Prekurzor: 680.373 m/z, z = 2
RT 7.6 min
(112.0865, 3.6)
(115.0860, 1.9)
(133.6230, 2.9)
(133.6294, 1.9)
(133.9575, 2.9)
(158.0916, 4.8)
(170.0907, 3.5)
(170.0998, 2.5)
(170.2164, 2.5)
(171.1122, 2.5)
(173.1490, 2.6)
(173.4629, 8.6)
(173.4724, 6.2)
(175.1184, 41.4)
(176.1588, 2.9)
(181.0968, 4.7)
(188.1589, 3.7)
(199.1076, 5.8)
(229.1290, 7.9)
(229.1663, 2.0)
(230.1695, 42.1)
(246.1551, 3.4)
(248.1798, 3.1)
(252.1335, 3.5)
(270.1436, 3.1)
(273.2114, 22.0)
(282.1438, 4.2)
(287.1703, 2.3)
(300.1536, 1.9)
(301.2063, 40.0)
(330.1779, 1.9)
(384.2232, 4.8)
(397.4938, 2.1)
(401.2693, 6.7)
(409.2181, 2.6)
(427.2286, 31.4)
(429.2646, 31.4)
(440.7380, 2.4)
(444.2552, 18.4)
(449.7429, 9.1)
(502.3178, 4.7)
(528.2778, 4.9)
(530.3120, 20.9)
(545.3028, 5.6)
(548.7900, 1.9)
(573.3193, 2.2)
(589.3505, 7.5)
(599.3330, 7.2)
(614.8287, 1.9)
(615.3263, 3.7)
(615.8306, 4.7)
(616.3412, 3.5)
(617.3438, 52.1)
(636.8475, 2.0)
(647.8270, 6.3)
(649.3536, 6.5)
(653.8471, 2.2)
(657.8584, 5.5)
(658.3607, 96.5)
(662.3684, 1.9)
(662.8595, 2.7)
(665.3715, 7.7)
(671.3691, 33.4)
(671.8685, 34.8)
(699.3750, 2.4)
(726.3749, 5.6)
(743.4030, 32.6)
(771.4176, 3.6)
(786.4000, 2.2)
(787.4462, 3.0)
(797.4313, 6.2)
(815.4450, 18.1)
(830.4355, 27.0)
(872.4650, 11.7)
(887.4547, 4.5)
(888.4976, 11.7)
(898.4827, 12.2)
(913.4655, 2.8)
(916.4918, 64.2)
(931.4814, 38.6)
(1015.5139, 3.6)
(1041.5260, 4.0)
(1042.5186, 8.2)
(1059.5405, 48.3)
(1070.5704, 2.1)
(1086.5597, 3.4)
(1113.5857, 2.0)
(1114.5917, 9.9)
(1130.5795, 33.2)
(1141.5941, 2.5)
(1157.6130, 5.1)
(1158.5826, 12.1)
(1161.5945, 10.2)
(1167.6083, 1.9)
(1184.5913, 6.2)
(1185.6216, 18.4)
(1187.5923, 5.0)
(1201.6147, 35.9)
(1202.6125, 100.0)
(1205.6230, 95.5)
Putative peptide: (+229.16)-AQTSPTTPTAR (secure)
Modified residues: a TMT 6/10/11-plex tag on the N-terminus
Chemical formula: C54[13C]4H99N16[15N]O20
Calculated mass: 1358.7357 Da
Share of listed intensity explained: 58%
Cleavages seen: 8 of 10
From protein: Uncharacterized protein (CTHT_0043130, G0SAQ6)
Location: 262-272
Annotated peaks: {"imm. R-NH3": 112.0865, "y1-NH3": 158.0916, "internal PT-CO": 171.1122, "y1": 175.1184, "internal PT-H2O": 181.0968, "internal PT": 199.1076, "y2-NH3": 229.1290, "intact tag": 230.1695, "y2": 246.1551, "internal PTA-H2O": 252.1335, "internal PTA": 270.1436, "a1": 273.2114, "internal PTT-H2O": 282.1438, "internal PTT": 300.1536, "b1": 301.2063, "y3-NH3": 330.1779, "a2": 401.2693, "y4-NH3": 427.2286, "b2": 429.2646, "y4": 444.2552, "a3": 502.3178, "y5-NH3": 528.2778, "b3": 530.3120, "y5": 545.3028, "a4": 589.3505, "b4-H2O": 599.3330, "b4": 617.3438, "parent-H2O 2+": 671.3691, "parent-H2O 2+ M+1": 671.8685, "y7-NH3": 726.3749, "y7": 743.4030, "a6": 787.4462, "b6-H2O": 797.4313, "b6": 815.4450, "y8": 830.4355, "a7": 888.4976, "b7-H2O": 898.4827, "y9-H2O": 913.4655, "b7": 916.4918, "y9": 931.4814, "y10-H2O": 1041.5260, "y10-NH3": 1042.5186, "y10": 1059.5405, "b9": 1114.5917, "b10-H2O": 1167.6083, "b10": 1185.6216}

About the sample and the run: Sample: Thermochaetoides thermophila. The sample: strain: CGMCC 3.17990; material: mycelium; medium: CCM medium; time: 3 days growth; temperature: 30, 50 and 55 °C mixed in one TMT set; fraction: 6. Proteins were cut into peptides with trypsin. The instrument was Q Exactive Plus, and the fragmentation method was HCD.